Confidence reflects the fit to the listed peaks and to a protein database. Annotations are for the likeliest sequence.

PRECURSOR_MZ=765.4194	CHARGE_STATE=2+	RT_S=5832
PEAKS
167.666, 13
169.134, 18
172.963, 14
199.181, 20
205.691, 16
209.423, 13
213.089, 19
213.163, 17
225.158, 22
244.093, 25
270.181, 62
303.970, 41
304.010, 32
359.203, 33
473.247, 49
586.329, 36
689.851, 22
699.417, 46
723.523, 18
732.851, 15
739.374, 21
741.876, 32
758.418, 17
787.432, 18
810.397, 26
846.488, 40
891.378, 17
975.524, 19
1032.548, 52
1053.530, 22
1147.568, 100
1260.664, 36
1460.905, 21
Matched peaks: 359.20: y3 | 473.25: y4 | 586.33: y5 | 699.42: y6 | 846.49: y7 | 975.52: y8 | 1032.55: y9 | 1147.57: y10 | 1260.66: y11 | 270.18: b3
ID: VGLLDGEFLINPSR, probability 0.99
Molecular formula: C69H112N18O21; Calculated monoisotopic mass: 1528.8249 Da; Error: -0.5 ppm; Explained intensity: 50%; Cleavages seen: 9 of 13; Organism: Danio rerio; Precursor neutral mass: 1528.824 Da; Order taken from the database: V1-L3, P12-R14

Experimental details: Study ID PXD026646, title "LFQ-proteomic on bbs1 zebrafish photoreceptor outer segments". Sample from Danio rerio. Recorded for this sample: material: photoreceptor outer segments (retina); genotype: wild type sibling; time: adult, 5 months; extract: sucrose gradient enriched outer segments. Protein digestion was performed with trypsin. Instrument and fragmentation method: Q Exactive HF, HCD.